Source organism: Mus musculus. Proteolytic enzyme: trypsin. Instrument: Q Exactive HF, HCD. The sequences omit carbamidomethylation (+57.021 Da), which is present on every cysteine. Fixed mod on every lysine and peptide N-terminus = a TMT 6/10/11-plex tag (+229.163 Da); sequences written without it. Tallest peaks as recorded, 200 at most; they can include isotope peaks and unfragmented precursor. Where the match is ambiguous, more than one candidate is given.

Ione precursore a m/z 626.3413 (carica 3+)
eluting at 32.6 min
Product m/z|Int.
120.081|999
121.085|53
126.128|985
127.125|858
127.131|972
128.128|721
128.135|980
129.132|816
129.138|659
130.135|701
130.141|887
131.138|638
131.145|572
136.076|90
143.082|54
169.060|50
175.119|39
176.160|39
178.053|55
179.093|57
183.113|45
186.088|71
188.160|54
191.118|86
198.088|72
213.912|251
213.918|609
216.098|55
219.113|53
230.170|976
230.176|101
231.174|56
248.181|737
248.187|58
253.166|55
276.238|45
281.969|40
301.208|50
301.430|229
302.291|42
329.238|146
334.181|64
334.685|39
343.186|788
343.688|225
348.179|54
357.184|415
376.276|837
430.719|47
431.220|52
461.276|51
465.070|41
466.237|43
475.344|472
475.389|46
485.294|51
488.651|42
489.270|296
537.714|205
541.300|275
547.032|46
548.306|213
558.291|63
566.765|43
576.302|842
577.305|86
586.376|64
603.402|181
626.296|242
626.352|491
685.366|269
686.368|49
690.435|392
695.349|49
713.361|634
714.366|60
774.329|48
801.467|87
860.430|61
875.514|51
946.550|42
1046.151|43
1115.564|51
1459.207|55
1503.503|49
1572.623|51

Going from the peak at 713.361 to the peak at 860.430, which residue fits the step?
Delta = 147.069; match: phenylalanine (F) (residue mass 147.068).

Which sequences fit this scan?
VCSHFAAGQSQVK
Chance of being right: 99%
Other contenders: none in contention

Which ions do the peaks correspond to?
120.08: Imm-F
121.09: Imm-F isotope
126.13: reporter
127.13: reporter
127.13: reporter
128.13: reporter
128.14: reporter
129.13: reporter
129.14: reporter
130.14: reporter
130.14: reporter
131.14: reporter
131.15: reporter
143.08: int(AA)
186.09: int(GQ)
191.12: int(FA-CO)
198.09: int(QS-H2O)
216.10: int(QS)
219.11: int(FA)
230.17: tag ion
231.17: tag ion isotope
329.24: b1+
348.18: b4-H2O++
357.18: b4++
376.28: y1+
430.72: b5++
461.28: a2+
466.24: b6++
475.34: y2+
489.27: b2+
548.31: a3+
558.29: b3-H2O+
576.30: b3+
577.31: b3+ isotope
586.38: y3-NH3+
603.40: y3+
685.37: a4+
686.37: a4+ isotope
690.44: y4+
695.35: b4-H2O+
713.36: b4+
714.37: b4+ isotope
801.47: y5-NH3+
860.43: b5+
875.51: y6+
946.55: y7+

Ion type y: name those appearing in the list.
y1, y2, y3, y4, y6 and y7.

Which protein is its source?
Synaptojanin-1 (Synj1, Q8CHC4), residues 686 to 698.

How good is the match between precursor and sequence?
Against the calculated m/z of 626.3416, the error is -0.5 ppm.